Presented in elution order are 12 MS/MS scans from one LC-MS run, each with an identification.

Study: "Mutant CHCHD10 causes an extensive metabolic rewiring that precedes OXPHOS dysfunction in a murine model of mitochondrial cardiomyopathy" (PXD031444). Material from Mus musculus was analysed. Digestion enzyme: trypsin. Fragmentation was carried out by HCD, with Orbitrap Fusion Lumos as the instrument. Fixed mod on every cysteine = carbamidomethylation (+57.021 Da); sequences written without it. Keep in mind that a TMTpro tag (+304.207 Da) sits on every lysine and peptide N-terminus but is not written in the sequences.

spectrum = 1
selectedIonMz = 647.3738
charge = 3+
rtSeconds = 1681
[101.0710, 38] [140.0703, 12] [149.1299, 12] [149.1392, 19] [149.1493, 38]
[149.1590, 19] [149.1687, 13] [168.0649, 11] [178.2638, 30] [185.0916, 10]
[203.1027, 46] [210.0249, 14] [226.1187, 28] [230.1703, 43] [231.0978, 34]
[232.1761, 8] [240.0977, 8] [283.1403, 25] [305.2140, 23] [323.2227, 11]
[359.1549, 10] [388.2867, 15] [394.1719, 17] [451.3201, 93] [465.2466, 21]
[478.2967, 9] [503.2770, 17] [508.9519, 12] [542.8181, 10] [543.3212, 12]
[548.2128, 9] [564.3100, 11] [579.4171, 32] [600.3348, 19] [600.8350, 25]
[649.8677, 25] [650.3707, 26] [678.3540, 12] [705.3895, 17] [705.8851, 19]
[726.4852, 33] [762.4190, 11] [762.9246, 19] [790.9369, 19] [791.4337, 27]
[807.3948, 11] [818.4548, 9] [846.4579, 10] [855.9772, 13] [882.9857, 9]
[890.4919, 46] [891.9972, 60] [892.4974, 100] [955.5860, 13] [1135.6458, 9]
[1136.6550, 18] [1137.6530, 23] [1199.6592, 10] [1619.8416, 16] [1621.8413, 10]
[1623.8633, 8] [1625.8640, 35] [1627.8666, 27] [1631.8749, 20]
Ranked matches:
1. CVNESYKK	strong, 90%
Elemental formula: C67[13C]21H145N15[15N]6O24S
Theoretical neutral mass: 1939.1019 Da
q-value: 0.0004
Order not shown by the fragments: S5-K7
Annotated peaks: 305.2140 tag ion, 451.3201 y1, 465.2466 b1, 564.3100 b2, 650.3707 a3, 678.3540 b3, 807.3948 b4

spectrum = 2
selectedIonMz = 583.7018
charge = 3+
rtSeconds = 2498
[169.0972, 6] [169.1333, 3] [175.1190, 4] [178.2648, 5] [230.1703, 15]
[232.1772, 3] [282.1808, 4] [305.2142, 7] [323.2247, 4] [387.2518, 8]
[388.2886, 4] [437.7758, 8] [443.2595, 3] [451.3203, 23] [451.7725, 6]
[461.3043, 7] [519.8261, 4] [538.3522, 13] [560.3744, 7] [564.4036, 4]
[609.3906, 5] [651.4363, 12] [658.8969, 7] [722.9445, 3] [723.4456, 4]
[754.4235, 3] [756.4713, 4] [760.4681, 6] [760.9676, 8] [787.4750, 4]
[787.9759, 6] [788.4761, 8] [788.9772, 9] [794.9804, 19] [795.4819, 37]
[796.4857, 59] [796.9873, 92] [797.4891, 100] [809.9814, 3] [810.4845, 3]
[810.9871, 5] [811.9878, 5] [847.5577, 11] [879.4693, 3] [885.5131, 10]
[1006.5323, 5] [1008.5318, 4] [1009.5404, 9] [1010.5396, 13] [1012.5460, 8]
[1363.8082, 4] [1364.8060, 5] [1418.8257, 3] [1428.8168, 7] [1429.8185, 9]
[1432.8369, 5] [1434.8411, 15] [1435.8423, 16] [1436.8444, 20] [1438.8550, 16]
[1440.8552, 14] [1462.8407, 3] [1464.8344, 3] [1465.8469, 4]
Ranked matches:
1. GVVGREPVLSK	strong, 90%
Elemental formula: C66[13C]14H139N17[15N]4O21
Theoretical neutral mass: 1748.0805 Da
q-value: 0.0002
Order not shown by the fragments: G1-V2, G4-R5, P7-V8
Annotated peaks: 305.2142 tag ion, 387.2518 b5++, 443.2595 b6-NH3++, 451.3203 y1, 451.7725 b6++, 461.3043 b2, 538.3522 y2, 560.3744 b3, 651.4363 y3, 756.4713 b5-NH3, 847.5577 y5, 885.5131 b6-NH3

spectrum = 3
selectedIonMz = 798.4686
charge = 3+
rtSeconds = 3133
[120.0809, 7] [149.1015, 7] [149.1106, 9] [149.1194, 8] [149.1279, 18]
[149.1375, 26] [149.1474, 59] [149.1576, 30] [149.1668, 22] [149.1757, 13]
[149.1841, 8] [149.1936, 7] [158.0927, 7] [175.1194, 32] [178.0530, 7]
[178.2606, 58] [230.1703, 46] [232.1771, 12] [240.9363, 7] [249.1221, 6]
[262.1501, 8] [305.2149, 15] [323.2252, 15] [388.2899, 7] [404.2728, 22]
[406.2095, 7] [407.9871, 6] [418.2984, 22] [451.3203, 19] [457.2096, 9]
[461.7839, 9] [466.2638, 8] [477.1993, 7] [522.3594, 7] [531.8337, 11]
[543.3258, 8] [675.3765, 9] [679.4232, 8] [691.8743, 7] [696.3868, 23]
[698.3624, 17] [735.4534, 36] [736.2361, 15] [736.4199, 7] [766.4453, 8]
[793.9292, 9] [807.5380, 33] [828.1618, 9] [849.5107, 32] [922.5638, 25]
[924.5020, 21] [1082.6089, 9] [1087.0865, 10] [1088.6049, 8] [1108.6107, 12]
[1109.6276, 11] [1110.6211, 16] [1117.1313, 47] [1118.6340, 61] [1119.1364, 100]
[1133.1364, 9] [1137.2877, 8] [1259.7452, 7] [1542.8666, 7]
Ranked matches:
1. LYDLDKDDKISR	very strong, 99%
Elemental formula: C88[13C]21H180N20[15N]6O32
Theoretical neutral mass: 2392.3784 Da
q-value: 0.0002
Order not shown by the fragments: Y2-D3, L4-D5, K6-D7, K9-I10
Annotated peaks: 158.0927 y1-NH3, 175.1194 y1, 262.1501 y2, 305.2149 tag ion, 404.2728 y4++, 418.2984 b1, 461.7839 y5++, 696.3868 b3, 735.4534 y7++, 736.4199 b7++, 793.9292 b8++, 807.5380 y4, 849.5107 y9++, 922.5638 y5, 924.5020 b5

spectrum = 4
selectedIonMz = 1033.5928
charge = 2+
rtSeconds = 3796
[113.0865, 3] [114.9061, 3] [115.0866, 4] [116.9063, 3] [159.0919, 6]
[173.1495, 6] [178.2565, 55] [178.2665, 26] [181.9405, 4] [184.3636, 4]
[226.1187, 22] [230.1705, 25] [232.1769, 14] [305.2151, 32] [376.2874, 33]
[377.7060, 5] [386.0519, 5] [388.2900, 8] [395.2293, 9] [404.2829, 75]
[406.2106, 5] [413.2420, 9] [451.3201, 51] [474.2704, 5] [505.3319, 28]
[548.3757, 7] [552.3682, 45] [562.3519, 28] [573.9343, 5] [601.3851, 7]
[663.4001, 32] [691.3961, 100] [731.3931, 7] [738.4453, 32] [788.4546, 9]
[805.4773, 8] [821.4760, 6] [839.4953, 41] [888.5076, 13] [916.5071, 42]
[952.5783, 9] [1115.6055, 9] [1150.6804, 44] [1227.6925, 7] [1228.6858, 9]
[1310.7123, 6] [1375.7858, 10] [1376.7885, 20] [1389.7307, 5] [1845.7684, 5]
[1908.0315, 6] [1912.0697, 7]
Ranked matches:
1. VTGEPQPTITWTK	very strong, 99%
Elemental formula: C82[13C]14H154N18[15N]4O27
Theoretical neutral mass: 2065.1705 Da
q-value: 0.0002
Order not shown by the fragments: P7-T8
Annotated peaks: 159.0919 W immonium, 226.1187 internal PQ, 305.2151 tag ion, 376.2874 a1, 404.2829 b1, 413.2420 internal PTIT, 451.3201 y1, 505.3319 b2, 552.3682 y2, 562.3519 b3, 663.4001 a4, 691.3961 b4, 738.4453 y3, 788.4546 b5, 839.4953 y4, 888.5076 a6, 916.5071 b6, 952.5783 y5, 1150.6804 y7, 1227.6925 b9, 1228.6858 b9 isotope, 1375.7858 y9

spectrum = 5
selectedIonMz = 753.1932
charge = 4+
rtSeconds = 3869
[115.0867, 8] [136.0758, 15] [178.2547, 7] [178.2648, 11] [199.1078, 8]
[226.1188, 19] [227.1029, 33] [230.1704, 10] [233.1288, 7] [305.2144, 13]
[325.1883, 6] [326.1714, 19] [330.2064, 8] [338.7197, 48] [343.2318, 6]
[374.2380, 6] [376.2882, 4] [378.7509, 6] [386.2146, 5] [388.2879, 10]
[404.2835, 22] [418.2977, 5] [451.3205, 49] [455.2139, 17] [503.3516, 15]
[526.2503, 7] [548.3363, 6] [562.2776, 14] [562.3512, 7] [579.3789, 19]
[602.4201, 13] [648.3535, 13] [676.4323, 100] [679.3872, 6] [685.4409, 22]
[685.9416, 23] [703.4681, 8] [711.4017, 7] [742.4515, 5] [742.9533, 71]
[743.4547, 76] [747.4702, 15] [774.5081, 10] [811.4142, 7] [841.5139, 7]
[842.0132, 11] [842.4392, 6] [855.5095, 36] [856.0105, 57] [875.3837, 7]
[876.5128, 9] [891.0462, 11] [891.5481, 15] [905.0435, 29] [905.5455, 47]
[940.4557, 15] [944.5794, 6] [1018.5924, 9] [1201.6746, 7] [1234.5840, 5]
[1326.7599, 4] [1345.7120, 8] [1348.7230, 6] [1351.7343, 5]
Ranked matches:
1. VVVTAYKDPQVPEVEAPQK	very strong, 99%
Elemental formula: C119[13C]21H228N26[15N]6O39
Theoretical neutral mass: 3008.7368 Da
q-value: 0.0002
Order not shown by the fragments: Y6-K7, P9-Q10, P12-V14
Annotated peaks: 136.0758 Y immonium, 199.1078 internal PE-CO, 226.1188 internal PQ, 227.1029 internal PE, 305.2144 tag ion, 325.1883 internal PQV, 326.1714 internal VPE, 330.2064 y3-NH3++, 338.7197 y3++, 374.2380 y4++, 376.2882 a1, 404.2835 b1, 451.3205 y1, 455.2139 internal PEVE, 503.3516 b2, 526.2503 internal PEVEA, 548.3363 internal KD, 562.3512 y2-NH3, 579.3789 y2, 602.4201 b3, 676.4323 y3, 685.4409 b7++, 685.9416 b7++ isotope, 703.4681 b4, 711.4017 internal YKD, 742.9533 b8++, 743.4547 b8++ isotope, 747.4702 y4, 774.5081 b5, 855.5095 b10++, 856.0105 b10++ isotope, 876.5128 y5, 905.0435 b11++, 905.5455 b11++ isotope, 1201.6746 y8

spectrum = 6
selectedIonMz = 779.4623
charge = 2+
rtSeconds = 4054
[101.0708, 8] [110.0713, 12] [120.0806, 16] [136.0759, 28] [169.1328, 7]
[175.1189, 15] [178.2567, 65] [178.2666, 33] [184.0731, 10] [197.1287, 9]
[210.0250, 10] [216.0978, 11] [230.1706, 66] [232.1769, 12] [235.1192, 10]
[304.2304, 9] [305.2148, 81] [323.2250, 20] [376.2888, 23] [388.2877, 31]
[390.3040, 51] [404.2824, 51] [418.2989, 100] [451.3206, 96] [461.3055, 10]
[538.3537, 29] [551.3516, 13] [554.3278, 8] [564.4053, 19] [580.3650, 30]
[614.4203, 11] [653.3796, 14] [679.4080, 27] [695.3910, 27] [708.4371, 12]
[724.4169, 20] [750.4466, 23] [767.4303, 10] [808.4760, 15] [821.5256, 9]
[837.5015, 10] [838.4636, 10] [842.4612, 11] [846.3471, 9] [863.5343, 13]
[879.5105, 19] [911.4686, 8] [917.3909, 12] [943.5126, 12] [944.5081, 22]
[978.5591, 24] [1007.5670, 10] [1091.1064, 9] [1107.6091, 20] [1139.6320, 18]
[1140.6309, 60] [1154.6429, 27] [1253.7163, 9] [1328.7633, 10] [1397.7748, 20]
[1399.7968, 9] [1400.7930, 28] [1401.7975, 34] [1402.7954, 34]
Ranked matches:
1. VFQALDEK	very strong, 99%
Elemental formula: C59[13C]14H118N12[15N]4O20
Theoretical neutral mass: 1556.9059 Da
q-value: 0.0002
Order not shown by the fragments: none
Annotated peaks: 101.0708 Q immonium, 120.0806 F immonium, 305.2148 tag ion, 376.2888 a1, 404.2824 b1, 451.3206 y1, 551.3516 b2, 580.3650 y2, 679.4080 b3, 695.3910 y3, 750.4466 b4, 808.4760 y4, 863.5343 b5, 879.5105 y5, 978.5591 b6, 1007.5670 y6, 1107.6091 b7, 1154.6429 y7

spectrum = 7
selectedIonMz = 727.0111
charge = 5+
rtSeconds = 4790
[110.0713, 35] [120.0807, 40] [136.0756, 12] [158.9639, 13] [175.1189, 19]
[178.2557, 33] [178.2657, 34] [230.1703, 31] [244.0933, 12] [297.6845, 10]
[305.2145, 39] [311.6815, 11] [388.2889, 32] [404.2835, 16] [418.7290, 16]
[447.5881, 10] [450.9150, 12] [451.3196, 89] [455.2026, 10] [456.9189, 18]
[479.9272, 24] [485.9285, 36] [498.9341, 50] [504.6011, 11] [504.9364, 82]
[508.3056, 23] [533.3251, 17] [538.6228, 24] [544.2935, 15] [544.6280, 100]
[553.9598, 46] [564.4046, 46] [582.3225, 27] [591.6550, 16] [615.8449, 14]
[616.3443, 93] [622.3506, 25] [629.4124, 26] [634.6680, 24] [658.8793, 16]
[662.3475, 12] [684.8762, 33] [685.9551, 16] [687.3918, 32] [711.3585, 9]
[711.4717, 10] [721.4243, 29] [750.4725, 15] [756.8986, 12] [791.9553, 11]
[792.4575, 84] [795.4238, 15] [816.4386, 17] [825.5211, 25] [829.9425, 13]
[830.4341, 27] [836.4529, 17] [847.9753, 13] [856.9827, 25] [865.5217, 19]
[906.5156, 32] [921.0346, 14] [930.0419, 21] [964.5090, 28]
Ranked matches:
1. KYDTDHSGFIETEELKNFLK	very strong, 99%
Elemental formula: C141[13C]28H264N30[15N]8O48
Theoretical neutral mass: 3630.0087 Da
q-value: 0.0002
Order not shown by the fragments: K1-D3, T4-D5, T12-E13
Annotated peaks: 110.0713 H immonium, 120.0807 F immonium, 136.0756 Y immonium, 305.2145 tag ion, 451.3196 y1, 456.9189 b6+++, 485.9285 b7+++, 504.9364 b8+++, 508.3056 b3++, 553.9598 b9+++, 564.4046 y2, 591.6550 b10+++, 616.3443 b5++, 629.4124 y5++, 634.6680 b11+++, 684.8762 b6++, 685.9551 y6++, 711.3585 b13+++, 711.4717 y3, 750.4725 y7++, 756.8986 b8++, 825.5211 y4, 830.4341 b9++, 865.5217 y9++, 921.0346 y10-H2O++, 930.0419 y10++

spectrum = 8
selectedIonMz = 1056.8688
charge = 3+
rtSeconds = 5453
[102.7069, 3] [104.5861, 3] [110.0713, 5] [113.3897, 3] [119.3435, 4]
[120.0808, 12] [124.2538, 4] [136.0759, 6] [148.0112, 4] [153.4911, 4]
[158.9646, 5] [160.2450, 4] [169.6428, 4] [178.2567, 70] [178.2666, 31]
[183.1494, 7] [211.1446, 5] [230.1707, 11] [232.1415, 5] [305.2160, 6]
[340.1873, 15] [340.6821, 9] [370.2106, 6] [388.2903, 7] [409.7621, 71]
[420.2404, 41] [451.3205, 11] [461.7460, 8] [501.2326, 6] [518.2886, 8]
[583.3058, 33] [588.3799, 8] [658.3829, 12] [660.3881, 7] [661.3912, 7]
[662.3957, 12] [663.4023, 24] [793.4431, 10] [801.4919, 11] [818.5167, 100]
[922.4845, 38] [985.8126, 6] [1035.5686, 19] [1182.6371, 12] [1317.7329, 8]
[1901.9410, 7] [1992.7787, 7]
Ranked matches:
1. DYPLELFMSQCYGNVNDPGKGR	strong, 90%
Elemental formula: C127[13C]14H216N32[15N]4O42S2
Theoretical neutral mass: 3167.5665 Da
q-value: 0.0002
Order not shown by the fragments: P3-L4, M8-D17, P18-K20, G21-R22
Annotated peaks: 120.0808 F immonium, 136.0759 Y immonium, 183.1494 internal PL-CO, 211.1446 internal PL, 232.1415 y2, 305.2160 tag ion, 340.1873 internal PLE, 409.7621 y5++, 420.2404 b1, 583.3058 b2, 793.4431 b4, 801.4919 y5-NH3, 818.5167 y5, 922.4845 b5, 1035.5686 b6, 1182.6371 b7

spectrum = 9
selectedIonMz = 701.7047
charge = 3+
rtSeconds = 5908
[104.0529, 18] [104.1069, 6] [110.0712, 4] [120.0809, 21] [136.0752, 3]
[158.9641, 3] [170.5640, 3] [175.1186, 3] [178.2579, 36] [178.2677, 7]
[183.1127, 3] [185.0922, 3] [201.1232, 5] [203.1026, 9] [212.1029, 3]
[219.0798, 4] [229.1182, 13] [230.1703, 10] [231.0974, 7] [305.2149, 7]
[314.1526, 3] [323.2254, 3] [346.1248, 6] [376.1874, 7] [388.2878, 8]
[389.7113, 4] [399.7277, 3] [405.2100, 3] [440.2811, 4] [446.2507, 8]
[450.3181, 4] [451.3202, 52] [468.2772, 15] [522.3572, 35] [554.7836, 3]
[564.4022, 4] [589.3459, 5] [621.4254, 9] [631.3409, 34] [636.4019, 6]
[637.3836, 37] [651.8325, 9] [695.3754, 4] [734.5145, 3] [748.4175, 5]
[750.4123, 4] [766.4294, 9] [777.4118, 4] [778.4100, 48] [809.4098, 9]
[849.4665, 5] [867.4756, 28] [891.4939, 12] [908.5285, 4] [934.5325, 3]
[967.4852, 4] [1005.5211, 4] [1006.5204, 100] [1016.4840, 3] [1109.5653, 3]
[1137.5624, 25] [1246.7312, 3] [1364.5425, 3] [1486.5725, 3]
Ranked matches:
1. YYFLDMVTEDAK	very strong, 99%
Elemental formula: C85[13C]14H149N15[15N]4O28S
Theoretical neutral mass: 2102.0891 Da
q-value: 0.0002
Order not shown by the fragments: none
Annotated peaks: 104.0529 M immonium, 120.0809 F immonium, 136.0752 Y immonium, 183.1127 internal VT-H2O, 201.1232 internal VT, 203.1026 internal TE-CO, 229.1182 internal LD, 231.0974 internal TE, 305.2149 tag ion, 346.1248 internal TED, 376.1874 internal FLD, 440.2811 a1, 451.3202 y1, 468.2772 b1, 522.3572 y2, 631.3409 b2, 637.3836 y3, 748.4175 y4-H2O, 750.4123 a3, 766.4294 y4, 778.4100 b3, 809.4098 y11-H2O++, 849.4665 y5-H2O, 867.4756 y5, 891.4939 b4, 1006.5204 b5, 1109.5653 a6, 1137.5624 b6

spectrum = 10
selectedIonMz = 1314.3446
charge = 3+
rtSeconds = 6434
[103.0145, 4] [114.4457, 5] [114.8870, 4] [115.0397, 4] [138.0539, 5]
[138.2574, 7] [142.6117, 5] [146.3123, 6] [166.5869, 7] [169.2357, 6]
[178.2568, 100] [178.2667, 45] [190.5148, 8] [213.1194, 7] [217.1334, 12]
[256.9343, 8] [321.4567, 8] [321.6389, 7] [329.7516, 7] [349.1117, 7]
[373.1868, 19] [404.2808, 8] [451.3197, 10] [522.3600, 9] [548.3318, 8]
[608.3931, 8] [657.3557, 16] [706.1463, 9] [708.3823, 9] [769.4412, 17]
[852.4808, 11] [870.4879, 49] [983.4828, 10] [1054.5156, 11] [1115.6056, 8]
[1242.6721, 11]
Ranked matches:
1. VTYTTPFQATTSSLEAVPFASVANVACGDEAK	strong, 90%
Elemental formula: C162[13C]14H276N38[15N]4O57S
Theoretical neutral mass: 3940.0061 Da
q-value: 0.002
Order not shown by the fragments: T2-T4, P6-Q8, A9-V25, C27-E30
Annotated peaks: 373.1868 internal PFQ, 404.2808 b1, 451.3197 y1, 522.3600 y2, 769.4412 b4, 852.4808 b5-H2O, 870.4879 b5, 983.4828 y6, 1054.5156 y7, 1242.6721 b8

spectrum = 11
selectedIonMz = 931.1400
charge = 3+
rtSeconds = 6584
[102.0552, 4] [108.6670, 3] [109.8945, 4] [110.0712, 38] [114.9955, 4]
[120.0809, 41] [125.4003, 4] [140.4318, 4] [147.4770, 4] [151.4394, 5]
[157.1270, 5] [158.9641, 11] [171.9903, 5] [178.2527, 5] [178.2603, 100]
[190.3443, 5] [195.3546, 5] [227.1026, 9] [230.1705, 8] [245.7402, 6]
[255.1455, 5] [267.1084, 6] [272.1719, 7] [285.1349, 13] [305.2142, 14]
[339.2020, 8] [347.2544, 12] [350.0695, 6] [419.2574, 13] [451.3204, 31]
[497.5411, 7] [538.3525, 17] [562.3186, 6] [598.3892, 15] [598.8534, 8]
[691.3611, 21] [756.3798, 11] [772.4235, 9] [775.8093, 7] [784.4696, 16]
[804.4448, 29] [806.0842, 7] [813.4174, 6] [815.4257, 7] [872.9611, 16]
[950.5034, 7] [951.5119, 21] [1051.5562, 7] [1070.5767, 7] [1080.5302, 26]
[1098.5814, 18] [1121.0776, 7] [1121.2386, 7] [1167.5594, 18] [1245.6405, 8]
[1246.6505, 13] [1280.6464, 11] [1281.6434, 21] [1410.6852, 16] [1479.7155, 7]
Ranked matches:
1. EQELFFFHELSPGSCFFLPR	very strong, 99%
Elemental formula: C126[13C]7H188N28[15N]2O34S
Theoretical neutral mass: 2790.3800 Da
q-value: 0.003
Order not shown by the fragments: E1-Q2, H8-E9, P12-L18, P19-R20
Annotated peaks: 102.0552 E immonium, 110.0712 H immonium, 120.0809 F immonium, 255.1455 y2-NH3, 272.1719 y2, 305.2142 tag ion, 562.3186 b2, 691.3611 b3, 756.3798 b9++, 804.4448 b4, 951.5119 b5, 1080.5302 y9, 1098.5814 b6, 1167.5594 y10, 1245.6405 b7, 1246.6505 b7 isotope, 1280.6464 y11

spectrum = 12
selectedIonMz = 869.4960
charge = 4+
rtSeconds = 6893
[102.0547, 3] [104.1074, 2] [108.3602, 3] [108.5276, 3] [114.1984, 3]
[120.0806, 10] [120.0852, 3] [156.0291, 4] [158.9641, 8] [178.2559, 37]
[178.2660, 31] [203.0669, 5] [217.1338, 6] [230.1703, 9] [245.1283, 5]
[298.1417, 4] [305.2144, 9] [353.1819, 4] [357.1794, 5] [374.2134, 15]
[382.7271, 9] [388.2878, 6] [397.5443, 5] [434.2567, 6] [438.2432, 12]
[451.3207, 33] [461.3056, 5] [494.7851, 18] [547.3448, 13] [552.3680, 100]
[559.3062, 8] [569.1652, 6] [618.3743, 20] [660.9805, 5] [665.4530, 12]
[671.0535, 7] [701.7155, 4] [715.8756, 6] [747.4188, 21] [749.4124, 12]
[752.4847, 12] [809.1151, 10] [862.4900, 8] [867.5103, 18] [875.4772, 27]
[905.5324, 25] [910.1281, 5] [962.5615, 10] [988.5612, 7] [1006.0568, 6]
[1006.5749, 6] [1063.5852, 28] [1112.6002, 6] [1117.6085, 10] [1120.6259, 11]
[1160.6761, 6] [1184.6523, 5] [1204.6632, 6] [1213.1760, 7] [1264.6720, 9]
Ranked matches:
1. ELAEQLEFIKNSDIQGALDSITK	very strong, 99%
Elemental formula: C136[13C]21H259N31[15N]6O49
Theoretical neutral mass: 3473.9439 Da
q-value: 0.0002
Order not shown by the fragments: I9-K10, S12-D13, I14-L18
Annotated peaks: 102.0547 E immonium, 120.0806 F immonium, 203.0669 internal SD, 305.2144 tag ion, 357.1794 internal DIQ, 434.2567 b1, 451.3207 y1, 547.3448 b2, 552.3680 y2, 618.3743 b3, 665.4530 y3, 747.4188 b4, 749.4124 internal KNSD, 752.4847 y4, 867.5103 y5, 875.4772 b5, 905.5324 b10++, 962.5615 b11++, 988.5612 b6, 1063.5852 b13++, 1117.6085 b7, 1264.6720 b8